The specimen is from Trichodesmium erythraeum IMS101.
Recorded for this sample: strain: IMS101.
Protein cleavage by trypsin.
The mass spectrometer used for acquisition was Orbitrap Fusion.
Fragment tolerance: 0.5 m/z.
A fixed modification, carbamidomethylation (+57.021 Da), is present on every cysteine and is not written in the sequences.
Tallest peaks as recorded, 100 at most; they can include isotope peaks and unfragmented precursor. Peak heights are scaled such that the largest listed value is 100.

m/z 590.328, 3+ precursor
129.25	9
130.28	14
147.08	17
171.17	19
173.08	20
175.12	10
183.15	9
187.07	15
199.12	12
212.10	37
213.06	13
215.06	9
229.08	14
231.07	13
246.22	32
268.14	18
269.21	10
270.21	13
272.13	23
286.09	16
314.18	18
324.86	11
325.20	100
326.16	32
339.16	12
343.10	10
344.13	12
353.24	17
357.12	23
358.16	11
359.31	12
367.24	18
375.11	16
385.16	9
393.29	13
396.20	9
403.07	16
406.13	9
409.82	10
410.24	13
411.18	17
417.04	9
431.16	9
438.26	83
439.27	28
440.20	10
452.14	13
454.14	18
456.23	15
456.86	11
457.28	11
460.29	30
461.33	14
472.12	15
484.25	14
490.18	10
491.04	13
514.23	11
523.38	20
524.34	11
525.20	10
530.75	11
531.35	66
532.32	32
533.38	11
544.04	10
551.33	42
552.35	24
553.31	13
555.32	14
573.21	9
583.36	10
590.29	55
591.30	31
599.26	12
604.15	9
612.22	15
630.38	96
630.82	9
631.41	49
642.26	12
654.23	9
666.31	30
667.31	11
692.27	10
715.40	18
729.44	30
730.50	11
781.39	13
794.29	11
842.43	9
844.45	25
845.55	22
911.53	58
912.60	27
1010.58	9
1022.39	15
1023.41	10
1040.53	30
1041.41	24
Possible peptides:
1. PNIIIDDGSDVVATLVK	firm, 99%
Calculated monoisotopic mass: 1767.9618 Da
Cleavages seen: 13 of 16
Protein's organism: Trichodesmium erythraeum
Neutral mass: 1767.962 Da
Peaks accounted for:
147.08 → y1
246.22 → y2
359.31 → y3
460.29 → y4
531.35 → y5
630.38 → y6
729.44 → y7
844.45 → y8
212.10 → b2
325.20 → b3
438.26 → b4
551.33 → b5
781.39 → b7
1040.53 → b10
666.31 → b6 or y13++
439.27 → b4 isotope
730.50 → y7 isotope
1041.41 → b10 isotope